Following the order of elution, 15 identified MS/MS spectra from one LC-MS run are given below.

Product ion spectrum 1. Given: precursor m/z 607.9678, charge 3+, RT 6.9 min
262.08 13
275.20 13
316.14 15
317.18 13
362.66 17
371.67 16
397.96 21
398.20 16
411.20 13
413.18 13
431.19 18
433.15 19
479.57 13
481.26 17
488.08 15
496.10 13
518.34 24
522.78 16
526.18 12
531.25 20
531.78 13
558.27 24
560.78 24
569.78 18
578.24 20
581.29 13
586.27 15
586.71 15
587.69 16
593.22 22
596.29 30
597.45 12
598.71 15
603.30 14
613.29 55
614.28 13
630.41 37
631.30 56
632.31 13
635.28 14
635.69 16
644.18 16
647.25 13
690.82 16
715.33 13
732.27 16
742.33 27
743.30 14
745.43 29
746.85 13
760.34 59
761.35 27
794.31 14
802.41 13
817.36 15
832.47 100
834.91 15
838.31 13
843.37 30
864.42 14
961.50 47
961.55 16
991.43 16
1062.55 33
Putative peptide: KNAESTETESDLELKK [90%]
Molecular formula: C75H128N20O32
Share of listed intensity explained: 46%
Backbone bonds with an ion: 7 of 15
Observed mass: 1820.882 Da
Labelled peaks:
y2 +KK	275.20
y5 +LEL	630.41
y6 +D	745.43
y7 +S	832.47
y8 +E	961.50
y8^2	481.26
y9 +T	1062.55
y9^2	531.78
b6	631.30
b7 +E	760.34
b8^2 +T	431.19
y9-H2O^2	522.78
b6-H2O	613.29
b7-H2O	742.33
b7-NH3	743.30
b7-H2O^2	371.67
b8-H2O	843.37
a6	603.30
int TESD	433.15

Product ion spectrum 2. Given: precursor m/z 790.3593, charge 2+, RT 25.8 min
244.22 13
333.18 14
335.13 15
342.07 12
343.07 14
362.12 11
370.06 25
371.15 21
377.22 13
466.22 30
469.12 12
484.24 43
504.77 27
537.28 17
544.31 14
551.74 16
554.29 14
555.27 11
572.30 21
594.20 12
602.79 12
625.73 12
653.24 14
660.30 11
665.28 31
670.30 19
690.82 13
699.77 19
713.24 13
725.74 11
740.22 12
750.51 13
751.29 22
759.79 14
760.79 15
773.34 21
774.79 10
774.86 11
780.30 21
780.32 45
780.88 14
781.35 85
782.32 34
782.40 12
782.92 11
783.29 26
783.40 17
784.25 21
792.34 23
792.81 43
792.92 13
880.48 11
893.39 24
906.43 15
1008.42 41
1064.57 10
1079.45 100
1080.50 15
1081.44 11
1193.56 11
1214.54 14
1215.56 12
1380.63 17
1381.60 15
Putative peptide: QASTLADLDSGNMEK [90%]
Molecular formula: C63H106N18O27S
Share of listed intensity explained: 40%
Backbone bonds with an ion: 6 of 14
Observed mass: 1578.704 Da
Labelled peaks:
y6	665.28
y7 +D	780.32
y8 +L	893.39
y9 +D	1008.42
y10 +A	1079.45
y13 +STL	1380.63
y13^2	690.82
b6	572.30
b4-NH3	371.15
b5-NH3	484.24
b6-H2O	554.29
b6-NH3	555.27
b7-NH3	670.30
b8-H2O	782.40
b8-NH3	783.40
prec-H2O^2	781.35

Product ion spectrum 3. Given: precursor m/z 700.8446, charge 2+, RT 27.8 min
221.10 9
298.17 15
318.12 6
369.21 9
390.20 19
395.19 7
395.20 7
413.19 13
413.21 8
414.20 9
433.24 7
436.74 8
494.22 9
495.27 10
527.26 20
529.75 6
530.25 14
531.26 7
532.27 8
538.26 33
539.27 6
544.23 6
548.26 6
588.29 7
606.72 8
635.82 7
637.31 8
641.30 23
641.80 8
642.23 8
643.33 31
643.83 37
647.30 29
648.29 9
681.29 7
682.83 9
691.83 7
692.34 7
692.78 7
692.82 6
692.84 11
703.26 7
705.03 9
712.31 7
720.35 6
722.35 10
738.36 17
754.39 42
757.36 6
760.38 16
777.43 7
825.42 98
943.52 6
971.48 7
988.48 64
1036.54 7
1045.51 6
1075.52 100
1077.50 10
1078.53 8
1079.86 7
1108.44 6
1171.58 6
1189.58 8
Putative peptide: DPISYALNHTNR [99%]
Molecular formula: C60H93N19O20
Share of listed intensity explained: 61%
Backbone bonds with an ion: 8 of 11
Observed mass: 1399.675 Da
Labelled peaks:
y3 +TNR	390.20
y4 +H	527.26
y5 +N	641.30
y6 +L	754.39
y7 +A	825.42
y8 +Y	988.48
y9 +S	1075.52
y9^2	538.26
y11^2 +PI	643.33
b6	647.30
b7 +L	760.38
y10-NH3	1171.58
b4-H2O	395.19
a3	298.17
prec-H2O^2	691.83
int PISYA	532.27
y11^2+i	643.83
prec-H2O^2+i	692.34
prec-H2O^2+2i	692.84

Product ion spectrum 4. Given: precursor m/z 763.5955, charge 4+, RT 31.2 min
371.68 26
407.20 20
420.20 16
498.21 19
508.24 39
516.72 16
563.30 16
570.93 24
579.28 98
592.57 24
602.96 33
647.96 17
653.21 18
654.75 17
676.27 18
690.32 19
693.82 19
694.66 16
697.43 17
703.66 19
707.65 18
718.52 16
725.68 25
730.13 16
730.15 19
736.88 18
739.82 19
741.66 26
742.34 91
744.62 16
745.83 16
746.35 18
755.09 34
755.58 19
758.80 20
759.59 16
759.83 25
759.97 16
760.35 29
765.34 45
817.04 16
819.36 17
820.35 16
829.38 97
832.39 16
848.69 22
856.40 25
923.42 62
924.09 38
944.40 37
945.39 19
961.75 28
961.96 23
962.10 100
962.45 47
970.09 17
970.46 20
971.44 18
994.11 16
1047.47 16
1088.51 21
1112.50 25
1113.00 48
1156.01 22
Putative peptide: APDPSLC(cam)HHNLRPTGGPNWDSYATTMR [90%]
Molecular formula: C130H195N41O41S2
Share of listed intensity explained: 38%
Backbone bonds with an ion: 12 of 26
Observed mass: 3050.353 Da
Labelled peaks:
y3 +TMR	407.20
y4 +T	508.24
y5 +A	579.28
y6 +Y	742.34
y6^2	371.68
y7 +S	829.38
y8 +D	944.40
y17^2	961.96
y20^2 +HHN	1156.01
y24^3	923.42
y25^3 +D	961.75
y26^3 +P	994.11
b16^3	570.93
b20^3	741.66
int SLC(cam)H	498.21
y17^2+i	962.45

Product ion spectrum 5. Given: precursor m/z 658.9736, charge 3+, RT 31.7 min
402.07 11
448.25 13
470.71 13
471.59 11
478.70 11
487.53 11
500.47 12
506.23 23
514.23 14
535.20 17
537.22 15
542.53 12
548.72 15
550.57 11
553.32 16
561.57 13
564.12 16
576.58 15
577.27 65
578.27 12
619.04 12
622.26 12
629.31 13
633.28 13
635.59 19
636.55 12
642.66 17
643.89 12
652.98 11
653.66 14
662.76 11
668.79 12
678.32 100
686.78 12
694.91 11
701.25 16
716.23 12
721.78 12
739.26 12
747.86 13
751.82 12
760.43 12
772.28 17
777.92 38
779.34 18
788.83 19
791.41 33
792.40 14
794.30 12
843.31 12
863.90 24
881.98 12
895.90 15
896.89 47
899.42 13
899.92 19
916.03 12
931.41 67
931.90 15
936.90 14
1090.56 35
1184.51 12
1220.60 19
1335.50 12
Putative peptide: IASEM(ox)AHEAVELTAAEMR [90%]
Molecular formula: C81H135N23O30S2
Share of listed intensity explained: 38%
Backbone bonds with an ion: 8 of 17
Observed mass: 1973.899 Da
Labelled peaks:
y4	506.23
y5 +A	577.27
y6 +T	678.32
y7 +L	791.41
y10 +AVE	1090.56
y16^2	895.90
y17^2 +A	931.41
b9^2	478.70
b11 +VE	1184.51
y14-NH3^2	779.34
y16-CH4SO^2	863.90
y17-CH4SO^2	899.42
prec-H2O^3	652.98
y17-CH4SO^2+i	899.92

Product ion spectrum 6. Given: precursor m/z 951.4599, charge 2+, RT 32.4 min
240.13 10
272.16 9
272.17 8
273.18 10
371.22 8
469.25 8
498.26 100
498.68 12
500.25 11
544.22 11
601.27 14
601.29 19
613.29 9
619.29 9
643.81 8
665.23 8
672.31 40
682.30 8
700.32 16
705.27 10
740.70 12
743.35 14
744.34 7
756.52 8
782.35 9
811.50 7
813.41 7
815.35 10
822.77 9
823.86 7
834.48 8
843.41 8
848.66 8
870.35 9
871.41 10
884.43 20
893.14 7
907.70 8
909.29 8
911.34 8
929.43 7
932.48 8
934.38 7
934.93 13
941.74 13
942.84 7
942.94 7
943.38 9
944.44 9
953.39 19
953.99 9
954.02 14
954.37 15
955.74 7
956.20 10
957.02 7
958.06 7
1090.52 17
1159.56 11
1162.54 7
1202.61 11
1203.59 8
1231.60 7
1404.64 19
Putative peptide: KEIDDAAQFAISDPEPR [99%]
Molecular formula: C82H128N22O30
Share of listed intensity explained: 42%
Backbone bonds with an ion: 11 of 16
Observed mass: 1900.905 Da
Labelled peaks:
y2 +PR	272.17
y4 +PE	498.26
y5 +D	613.29
y6 +S	700.32
y7 +I	813.41
y8 +A	884.43
y10 +QF	1159.56
b3 +KEI	371.22
b5 +DD	601.29
b6 +A	672.31
b7 +A	743.35
b8 +Q	871.41
b11 +FAI	1202.61
b13 +SD	1404.64
y6-H2O	682.30
b2-H2O	240.13
prec-NH3^2	942.94

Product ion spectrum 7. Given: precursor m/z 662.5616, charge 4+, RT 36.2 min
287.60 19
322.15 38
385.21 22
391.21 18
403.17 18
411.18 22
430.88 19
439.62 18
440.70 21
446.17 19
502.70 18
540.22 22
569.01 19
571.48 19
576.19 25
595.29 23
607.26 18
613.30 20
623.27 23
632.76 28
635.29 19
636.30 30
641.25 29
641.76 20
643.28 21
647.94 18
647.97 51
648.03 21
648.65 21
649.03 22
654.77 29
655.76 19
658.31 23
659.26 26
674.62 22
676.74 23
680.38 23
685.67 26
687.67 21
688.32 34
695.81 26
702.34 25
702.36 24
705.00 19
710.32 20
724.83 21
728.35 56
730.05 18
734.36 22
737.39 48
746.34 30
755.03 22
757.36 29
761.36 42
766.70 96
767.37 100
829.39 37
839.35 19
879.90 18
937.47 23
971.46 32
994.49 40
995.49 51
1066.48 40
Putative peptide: YWDAGLHC(cam)LELGHTGEAGPHATVR [90%]
Molecular formula: C116H171N35O35S
Share of listed intensity explained: 31%
Backbone bonds with an ion: 9 of 23
Observed mass: 2646.217 Da
Labelled peaks:
y6	680.38
y7 +G	737.39
y9 +EA	937.47
y10 +G	994.49
y18^2	971.46
y18^3	647.97
y19^3 +L	685.67
y21^3 +AG	728.35
y22^3 +D	766.70
b10^2	623.27
y13-H2O^2	636.30
y15-H2O^2	757.36
a2	322.15
prec-NH3^4	658.31
int LHC(cam)	411.18

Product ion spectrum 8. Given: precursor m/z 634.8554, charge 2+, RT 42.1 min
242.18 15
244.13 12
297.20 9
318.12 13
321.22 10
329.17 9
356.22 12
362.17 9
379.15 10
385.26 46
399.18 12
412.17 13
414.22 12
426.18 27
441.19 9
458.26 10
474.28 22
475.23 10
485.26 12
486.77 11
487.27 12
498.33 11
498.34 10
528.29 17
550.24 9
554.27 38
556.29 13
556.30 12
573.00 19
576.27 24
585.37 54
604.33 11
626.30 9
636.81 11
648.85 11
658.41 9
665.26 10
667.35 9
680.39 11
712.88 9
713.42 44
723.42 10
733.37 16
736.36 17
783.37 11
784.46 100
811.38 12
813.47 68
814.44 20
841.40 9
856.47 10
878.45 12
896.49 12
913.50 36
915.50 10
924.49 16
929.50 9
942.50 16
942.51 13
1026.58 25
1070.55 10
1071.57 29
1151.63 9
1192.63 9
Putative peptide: ELLEAQSIPLR [99%]
Molecular formula: C56H97N15O18
Share of listed intensity explained: 34%
Backbone bonds with an ion: 7 of 10
Observed mass: 1267.696 Da
Labelled peaks:
y3 +PLR	385.26
y4 +I	498.34
y5 +S	585.37
y6 +Q	713.42
y7 +A	784.46
y8 +E	913.50
y9 +L	1026.58
b3 +ELL	356.22
b4 +E	485.26
b5 +A	556.29
y8-NH3	896.49
a5	528.29

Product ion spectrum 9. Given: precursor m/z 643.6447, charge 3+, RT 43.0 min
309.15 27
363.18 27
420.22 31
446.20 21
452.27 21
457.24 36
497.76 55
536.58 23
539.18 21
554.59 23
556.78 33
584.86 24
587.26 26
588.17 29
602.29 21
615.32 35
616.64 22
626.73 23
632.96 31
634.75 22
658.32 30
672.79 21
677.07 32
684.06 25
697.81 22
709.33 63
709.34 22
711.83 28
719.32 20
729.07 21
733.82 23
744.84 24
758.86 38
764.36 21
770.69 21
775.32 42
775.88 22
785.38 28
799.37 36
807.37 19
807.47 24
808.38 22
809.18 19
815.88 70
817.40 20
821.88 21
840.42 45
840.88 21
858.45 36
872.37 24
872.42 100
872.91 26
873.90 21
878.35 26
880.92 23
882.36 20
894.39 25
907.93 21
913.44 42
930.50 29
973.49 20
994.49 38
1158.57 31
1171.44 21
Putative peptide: NALNVEMYHEIM(ox)HALK [90%]
Molecular formula: C84H133N23O25S2
Share of listed intensity explained: 29%
Backbone bonds with an ion: 7 of 15
Observed mass: 1927.912 Da
Labelled peaks:
y5	615.32
y8 +HEI	994.49
y8^2	497.76
y11^2 +EMY	709.33
y12^2 +V	758.86
y13^2 +N	815.88
y14^2 +L	872.42
y15^2 +A	907.93
y7-NH3	840.42
y7-H2O^2	420.22
y8-CH4SO	930.50
y13-NH3^2	807.37

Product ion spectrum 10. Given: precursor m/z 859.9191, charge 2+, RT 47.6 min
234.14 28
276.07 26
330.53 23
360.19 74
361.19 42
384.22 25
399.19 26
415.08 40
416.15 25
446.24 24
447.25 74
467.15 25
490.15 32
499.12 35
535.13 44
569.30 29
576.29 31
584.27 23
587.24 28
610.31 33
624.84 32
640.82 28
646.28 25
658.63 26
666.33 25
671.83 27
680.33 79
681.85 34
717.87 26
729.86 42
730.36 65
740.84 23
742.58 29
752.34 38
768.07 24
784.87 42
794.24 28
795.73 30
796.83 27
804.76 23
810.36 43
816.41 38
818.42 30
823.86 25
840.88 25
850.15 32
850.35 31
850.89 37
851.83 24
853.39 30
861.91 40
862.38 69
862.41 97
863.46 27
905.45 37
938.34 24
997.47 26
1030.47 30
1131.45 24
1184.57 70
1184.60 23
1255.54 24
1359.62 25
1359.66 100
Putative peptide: LM(ox)VPEDISELETAQK [90%]
Molecular formula: C73H123N17O28S
Share of listed intensity explained: 26%
Backbone bonds with an ion: 7 of 14
Observed mass: 1717.824 Da
Labelled peaks:
y4	447.25
y5 +E	576.29
y7 +EL	818.42
y8 +S	905.45
y12	1359.66
y12^2	680.33
y13^2 +V	729.86
b3 +LM(ox)V	360.19
b9	1030.47
y12-NH3^2	671.83
y13^2+i	730.36

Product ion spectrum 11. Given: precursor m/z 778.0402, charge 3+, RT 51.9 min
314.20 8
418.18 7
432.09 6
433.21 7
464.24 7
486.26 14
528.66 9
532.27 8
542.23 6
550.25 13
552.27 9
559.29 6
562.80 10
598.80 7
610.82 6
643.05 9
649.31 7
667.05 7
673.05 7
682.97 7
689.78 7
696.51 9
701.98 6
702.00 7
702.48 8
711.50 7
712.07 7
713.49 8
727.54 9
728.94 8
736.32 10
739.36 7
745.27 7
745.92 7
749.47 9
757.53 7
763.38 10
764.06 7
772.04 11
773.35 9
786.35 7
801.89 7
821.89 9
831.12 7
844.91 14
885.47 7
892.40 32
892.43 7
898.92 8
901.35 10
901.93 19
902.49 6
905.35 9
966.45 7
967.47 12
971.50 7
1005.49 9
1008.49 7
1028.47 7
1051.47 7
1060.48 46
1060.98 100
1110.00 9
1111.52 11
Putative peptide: LVGMENSSSHATLIENVLM(ox)DR [90%]
Molecular formula: C96H162N28O35S2
Share of listed intensity explained: 37%
Backbone bonds with an ion: 9 of 20
Observed mass: 2331.099 Da
Labelled peaks:
y4	550.25
y6 +NV	763.38
y7 +E	892.43
y8 +I	1005.49
y15^2	844.91
y16^2 +N	901.93
y17^2 +E	966.45
y19^2 +GM	1060.48
y20^2 +V	1110.00
y19-H2O^2	1051.47
prec-H2O^3	772.04
y19^2+i	1060.98

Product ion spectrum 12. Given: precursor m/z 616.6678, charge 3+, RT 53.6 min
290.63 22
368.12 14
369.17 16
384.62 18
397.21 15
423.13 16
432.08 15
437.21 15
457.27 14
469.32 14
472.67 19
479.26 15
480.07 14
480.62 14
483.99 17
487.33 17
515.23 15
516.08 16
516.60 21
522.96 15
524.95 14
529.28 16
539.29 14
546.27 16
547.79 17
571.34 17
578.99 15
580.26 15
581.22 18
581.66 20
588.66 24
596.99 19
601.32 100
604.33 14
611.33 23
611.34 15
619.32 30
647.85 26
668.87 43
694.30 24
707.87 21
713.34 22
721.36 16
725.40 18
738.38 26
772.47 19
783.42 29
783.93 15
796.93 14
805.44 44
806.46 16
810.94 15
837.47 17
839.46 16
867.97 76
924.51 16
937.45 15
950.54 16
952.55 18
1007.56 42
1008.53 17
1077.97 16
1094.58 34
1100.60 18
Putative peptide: IGIDLVHDNVEKNLIR [90%]
Molecular formula: C81H138N24O25
Share of listed intensity explained: 18%
Backbone bonds with an ion: 8 of 15
Observed mass: 1846.982 Da
Labelled peaks:
y6	772.47
y9 +DNV	1100.60
y10^2 +H	619.32
y11^2 +V	668.87
y12^2 +L	725.40
y14^2 +ID	839.46
y15^2 +G	867.97
b15^2	837.47
prec^2	924.51
Another precursor seems to contribute: AGLGSGLSLSGIVHPELSR (3+, m/z 617.33): y5 601.32, y6 738.38, y8 950.54, y9 1007.56, y10 1094.58

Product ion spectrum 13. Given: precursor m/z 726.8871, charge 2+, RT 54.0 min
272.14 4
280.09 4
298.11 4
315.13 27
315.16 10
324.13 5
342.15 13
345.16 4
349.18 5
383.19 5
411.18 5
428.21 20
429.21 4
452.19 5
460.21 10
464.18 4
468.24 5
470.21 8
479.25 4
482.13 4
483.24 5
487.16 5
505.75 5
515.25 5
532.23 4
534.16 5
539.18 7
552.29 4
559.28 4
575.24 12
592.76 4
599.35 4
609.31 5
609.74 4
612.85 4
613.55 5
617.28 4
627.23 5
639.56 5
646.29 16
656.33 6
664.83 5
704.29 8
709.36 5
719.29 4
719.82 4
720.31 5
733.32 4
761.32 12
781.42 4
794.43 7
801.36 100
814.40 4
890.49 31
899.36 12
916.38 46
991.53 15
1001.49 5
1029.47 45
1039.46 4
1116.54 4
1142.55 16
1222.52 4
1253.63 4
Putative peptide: SLNFTPQIEYLK [90%]
Molecular formula: C68H105N15O20
Share of listed intensity explained: 8%
Backbone bonds with an ion: 3 of 11
Observed mass: 1451.760 Da
Labelled peaks:
y4	552.29
y7 +PQI	890.49
y8 +T	991.53

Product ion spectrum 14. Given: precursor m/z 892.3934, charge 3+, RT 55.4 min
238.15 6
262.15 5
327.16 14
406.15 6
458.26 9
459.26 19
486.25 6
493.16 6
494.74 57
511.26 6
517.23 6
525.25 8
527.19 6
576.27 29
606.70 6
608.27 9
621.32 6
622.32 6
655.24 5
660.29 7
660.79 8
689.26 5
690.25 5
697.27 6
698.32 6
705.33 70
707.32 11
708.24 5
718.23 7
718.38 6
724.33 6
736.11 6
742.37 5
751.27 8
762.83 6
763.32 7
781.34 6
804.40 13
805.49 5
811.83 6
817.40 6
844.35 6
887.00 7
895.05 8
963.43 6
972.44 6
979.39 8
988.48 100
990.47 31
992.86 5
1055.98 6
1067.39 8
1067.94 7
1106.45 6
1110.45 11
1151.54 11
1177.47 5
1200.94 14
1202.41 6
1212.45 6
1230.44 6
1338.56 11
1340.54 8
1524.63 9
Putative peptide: GSSLIYC(cam)EANNEWYPSVPSC(cam)VSR [90%]
Molecular formula: C115H171N31O39S2
Share of listed intensity explained: 51%
Backbone bonds with an ion: 10 of 22
Observed mass: 2674.158 Da
Labelled peaks:
y2 +SR	262.15
y5 +SC(cam)V	608.27
y6 +P	705.33
y7 +V	804.40
y9 +PS	988.48
y9^2	494.74
y10 +Y	1151.54
y10^2	576.27
b5	458.26
b6 +Y	621.32
b7 +C(cam)	781.34
b12	1338.56
b13 +W	1524.63
y11-NH3^2	660.79
b4-H2O	327.16
b9-H2O	963.43

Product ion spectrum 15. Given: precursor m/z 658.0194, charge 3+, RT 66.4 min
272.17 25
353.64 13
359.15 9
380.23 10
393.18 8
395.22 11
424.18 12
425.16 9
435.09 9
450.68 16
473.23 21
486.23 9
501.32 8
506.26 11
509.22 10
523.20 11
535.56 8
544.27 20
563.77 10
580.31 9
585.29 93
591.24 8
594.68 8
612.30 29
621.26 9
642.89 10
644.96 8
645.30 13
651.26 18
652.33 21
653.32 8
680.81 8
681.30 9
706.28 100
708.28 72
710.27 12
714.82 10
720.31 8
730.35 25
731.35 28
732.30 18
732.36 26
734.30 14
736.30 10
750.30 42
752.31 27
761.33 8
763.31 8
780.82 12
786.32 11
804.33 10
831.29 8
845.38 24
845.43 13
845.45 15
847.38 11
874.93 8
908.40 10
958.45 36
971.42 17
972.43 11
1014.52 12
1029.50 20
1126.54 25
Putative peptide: EPPSLQPPPALLFPTDPR [90%]
Molecular formula: C92H142N22O26
Share of listed intensity explained: 18%
Backbone bonds with an ion: 6 of 17
Observed mass: 1971.036 Da
Labelled peaks:
y2 +PR	272.17
y5 +PTD	585.29
y6 +F	732.36
y7 +L	845.45
b6	652.33
b10	1014.52
b5-H2O	506.26

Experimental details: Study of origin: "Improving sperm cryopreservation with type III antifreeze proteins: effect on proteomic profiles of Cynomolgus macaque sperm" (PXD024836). Sample details: organism: Macaca fascicularis; material: sperm. Digested with trypsin. Data acquired on timsTOF Pro.